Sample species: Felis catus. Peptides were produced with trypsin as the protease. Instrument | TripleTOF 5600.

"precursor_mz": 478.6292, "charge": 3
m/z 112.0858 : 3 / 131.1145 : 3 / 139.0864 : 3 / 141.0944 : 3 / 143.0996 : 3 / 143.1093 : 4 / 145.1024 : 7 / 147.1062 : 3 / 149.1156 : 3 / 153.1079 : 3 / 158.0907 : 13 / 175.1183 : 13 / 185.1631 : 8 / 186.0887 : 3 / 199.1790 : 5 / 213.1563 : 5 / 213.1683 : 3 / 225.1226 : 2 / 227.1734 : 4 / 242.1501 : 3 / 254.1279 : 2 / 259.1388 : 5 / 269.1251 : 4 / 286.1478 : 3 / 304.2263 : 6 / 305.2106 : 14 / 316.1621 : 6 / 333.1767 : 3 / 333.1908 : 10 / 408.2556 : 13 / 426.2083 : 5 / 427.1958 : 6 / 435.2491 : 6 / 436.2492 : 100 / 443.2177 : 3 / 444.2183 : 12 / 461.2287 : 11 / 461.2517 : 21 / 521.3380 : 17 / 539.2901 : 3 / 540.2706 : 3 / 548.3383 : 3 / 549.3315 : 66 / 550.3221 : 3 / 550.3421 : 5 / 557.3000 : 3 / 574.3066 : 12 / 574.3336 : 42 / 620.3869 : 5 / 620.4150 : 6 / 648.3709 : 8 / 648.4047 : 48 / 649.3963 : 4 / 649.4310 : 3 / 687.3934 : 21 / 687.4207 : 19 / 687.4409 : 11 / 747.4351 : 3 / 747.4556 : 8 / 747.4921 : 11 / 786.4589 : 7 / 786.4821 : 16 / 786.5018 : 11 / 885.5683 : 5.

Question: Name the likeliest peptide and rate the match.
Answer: [iTRAQ8plex]-MLVVLLQGTR
Confidence in the match: 0.99

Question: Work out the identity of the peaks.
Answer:
- 112.0858: R-NH3 immonium
- 158.0907: y1-NH3
- 175.1183: y1
- 186.0887: internal QG
- 242.1501: internal LQ
- 259.1388: y2-NH3
- 305.2106: cleaved tag
- 316.1621: y3-NH3
- 333.1908: y3
- 408.2556: a1
- 436.2492: b1
- 444.2183: y4-NH3
- 461.2517: y4
- 521.3380: a2
- 549.3315: b2
- 557.3000: y5-NH3
- 574.3336: y5
- 620.4150: a3
- 648.4047: b3
- 687.4207: y6
- 786.4821: y7
- 885.5683: y8

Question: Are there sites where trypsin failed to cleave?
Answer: No site was missed.

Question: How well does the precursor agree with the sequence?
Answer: theoretical_mz=478.6320; error=-5.9 ppm.